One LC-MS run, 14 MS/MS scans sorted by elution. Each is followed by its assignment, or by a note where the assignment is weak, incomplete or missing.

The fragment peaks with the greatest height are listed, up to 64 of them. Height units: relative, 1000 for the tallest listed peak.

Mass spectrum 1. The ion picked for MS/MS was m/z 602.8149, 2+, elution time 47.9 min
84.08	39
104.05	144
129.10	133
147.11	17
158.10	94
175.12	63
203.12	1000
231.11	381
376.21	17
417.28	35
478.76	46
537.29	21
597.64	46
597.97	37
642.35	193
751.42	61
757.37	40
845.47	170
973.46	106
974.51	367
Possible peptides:
* MVEGEEIKAAK (0.95)
Theoretical neutral mass: 1203.6169 Da | Bond coverage: 5 of 10 | Protein's organism: Pseudomonas putida | Residues whose order the peaks leave open: G4-I7, K8-A10
Ion assignments: imm(K-NH3) (84.08) | imm(M) (104.05) | y1-H2O (129.10) | y1 (147.11) | y4 (417.28) | y9-H2O++ (478.76) | y10++ (537.29) | y8 (845.47) | y9 (974.51)

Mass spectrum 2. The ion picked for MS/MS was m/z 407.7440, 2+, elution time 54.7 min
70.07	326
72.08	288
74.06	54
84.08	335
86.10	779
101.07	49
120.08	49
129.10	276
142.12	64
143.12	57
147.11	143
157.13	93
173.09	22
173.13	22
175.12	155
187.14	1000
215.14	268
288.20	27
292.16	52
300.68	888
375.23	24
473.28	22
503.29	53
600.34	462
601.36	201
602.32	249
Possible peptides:
* LTPQSIR (0.75)
* ITPQSIR (0.10)
Ion assignments (top candidate): imm(P) (70.07) | imm(T) (74.06) | imm(L/I) (86.10) | imm(Q) (101.07) | y1 (175.12) | a2 (187.14) | b2 (215.14) | y2 (288.20) | y5-NH3++ (292.16) | y5++ (300.68) | y3 (375.23) | y4 (503.29) | y5 (600.34)

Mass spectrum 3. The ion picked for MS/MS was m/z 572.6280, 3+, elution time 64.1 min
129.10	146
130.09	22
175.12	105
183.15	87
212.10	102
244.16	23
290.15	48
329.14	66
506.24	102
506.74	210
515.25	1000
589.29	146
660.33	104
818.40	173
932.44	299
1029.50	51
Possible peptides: no confident match

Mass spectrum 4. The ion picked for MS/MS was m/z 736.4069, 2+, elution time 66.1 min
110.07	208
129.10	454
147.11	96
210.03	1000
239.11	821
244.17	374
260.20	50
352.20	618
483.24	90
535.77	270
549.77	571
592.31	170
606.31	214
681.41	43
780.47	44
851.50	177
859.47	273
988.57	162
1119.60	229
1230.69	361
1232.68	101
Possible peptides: no confident match

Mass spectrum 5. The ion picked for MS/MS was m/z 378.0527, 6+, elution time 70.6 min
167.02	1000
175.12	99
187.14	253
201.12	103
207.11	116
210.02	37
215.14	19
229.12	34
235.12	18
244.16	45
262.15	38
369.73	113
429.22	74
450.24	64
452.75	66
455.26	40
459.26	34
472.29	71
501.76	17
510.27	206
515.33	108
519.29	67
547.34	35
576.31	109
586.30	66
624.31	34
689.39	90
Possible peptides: none found

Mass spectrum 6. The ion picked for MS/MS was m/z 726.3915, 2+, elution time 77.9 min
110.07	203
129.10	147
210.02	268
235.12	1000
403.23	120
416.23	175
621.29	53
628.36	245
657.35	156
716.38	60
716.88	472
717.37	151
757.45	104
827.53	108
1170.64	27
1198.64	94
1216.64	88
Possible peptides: no peptide assigned

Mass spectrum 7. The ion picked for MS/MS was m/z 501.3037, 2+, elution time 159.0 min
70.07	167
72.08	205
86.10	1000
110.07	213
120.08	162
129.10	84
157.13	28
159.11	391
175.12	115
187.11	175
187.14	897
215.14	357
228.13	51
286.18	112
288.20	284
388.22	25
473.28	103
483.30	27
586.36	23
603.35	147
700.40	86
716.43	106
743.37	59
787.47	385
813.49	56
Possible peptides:
* TLALSIDLR (0.90)
Theoretical neutral mass: 1000.5917 Da | Bond coverage: 5 of 8 | Protein's organism: Pseudomonas putida | Residues whose order the peaks leave open: T1-L2, S5-D7
Ion assignments: imm(L/I) (86.10) | y1 (175.12) | a2 (187.14) | b2 (215.14) | b3 (286.18) | y2 (288.20) | y5 (603.35) | y6 (716.43) | y7 (787.47)

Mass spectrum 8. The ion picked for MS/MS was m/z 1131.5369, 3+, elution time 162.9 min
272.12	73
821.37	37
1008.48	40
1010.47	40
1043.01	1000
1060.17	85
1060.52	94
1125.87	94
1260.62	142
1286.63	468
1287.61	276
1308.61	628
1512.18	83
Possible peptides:
* VDGVYTADPFKDPHAEKFDHLTYDEVLDR (0.60)
Ion assignments: b3 (272.12) | b8 (821.37) | y8 (1010.47) | y17++ (1043.01) | parent-NH3+++ (1125.87) | y10 (1260.62) | y21++ (1286.63) | b12 (1308.61)

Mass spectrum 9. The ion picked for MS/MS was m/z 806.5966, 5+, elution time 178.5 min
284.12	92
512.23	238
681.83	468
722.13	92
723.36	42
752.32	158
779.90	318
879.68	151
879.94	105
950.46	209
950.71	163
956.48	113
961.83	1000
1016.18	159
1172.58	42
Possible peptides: no reliable match

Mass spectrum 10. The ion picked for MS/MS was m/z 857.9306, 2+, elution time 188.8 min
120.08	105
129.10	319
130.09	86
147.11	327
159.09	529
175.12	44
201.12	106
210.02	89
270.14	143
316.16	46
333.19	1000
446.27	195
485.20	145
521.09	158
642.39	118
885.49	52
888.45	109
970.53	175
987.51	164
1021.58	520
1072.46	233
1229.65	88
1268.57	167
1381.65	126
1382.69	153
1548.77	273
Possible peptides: none found

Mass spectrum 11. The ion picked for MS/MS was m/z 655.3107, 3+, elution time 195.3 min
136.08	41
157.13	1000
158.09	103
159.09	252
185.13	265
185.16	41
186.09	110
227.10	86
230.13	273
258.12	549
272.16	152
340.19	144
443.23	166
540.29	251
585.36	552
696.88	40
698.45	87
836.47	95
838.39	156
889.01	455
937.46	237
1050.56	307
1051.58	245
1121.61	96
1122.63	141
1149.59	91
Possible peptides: unidentified

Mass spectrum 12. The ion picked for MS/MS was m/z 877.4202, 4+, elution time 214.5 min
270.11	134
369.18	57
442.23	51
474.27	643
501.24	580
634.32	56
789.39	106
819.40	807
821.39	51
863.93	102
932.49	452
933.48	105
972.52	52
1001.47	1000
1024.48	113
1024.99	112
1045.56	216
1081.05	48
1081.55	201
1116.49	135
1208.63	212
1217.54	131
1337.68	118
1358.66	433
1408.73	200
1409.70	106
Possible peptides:
* IIKDVSEM(ox)DKVQAGDVLVSDMTDPDWEPVMK (0.35)
* IIKDVSEMDKVQAGDVLVSDM(ox)TDPDWEPVMK (0.25)
Ion assignments (top candidate): y4 (474.27) | y8++ (501.24) | y6 (789.39) | b16-H2O++ (863.93) | b8 (932.49) | y8 (1001.47) | y9 (1116.49) | y10 (1217.54)

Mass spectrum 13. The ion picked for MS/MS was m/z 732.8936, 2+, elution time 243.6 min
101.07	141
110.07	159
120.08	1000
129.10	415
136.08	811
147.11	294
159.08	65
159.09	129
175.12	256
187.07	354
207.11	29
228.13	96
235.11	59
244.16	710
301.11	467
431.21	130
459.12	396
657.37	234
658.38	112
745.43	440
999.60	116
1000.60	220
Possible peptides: no confident match

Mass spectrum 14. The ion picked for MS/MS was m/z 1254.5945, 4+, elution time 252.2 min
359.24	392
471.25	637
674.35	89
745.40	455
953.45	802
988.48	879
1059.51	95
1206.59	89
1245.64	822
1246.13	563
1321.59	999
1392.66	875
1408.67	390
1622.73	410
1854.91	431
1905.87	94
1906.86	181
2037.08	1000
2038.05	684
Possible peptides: no reliable match

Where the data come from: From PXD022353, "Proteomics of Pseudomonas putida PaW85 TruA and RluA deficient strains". The sample material stems from Pseudomonas putida KT2440. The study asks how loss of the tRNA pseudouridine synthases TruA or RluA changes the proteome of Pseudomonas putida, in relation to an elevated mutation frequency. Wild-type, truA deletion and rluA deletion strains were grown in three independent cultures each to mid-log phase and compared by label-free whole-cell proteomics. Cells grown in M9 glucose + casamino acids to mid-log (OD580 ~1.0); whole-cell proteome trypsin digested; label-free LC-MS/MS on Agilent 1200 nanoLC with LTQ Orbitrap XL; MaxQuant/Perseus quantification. Sample conditions: strain: PaW85 (KT2440 isogenic); material: whole cells; genotype: wild type; medium: M9 glucose + casamino acids; time: mid-log phase. Protease: trypsin. Spectrometer: LTQ Orbitrap XL.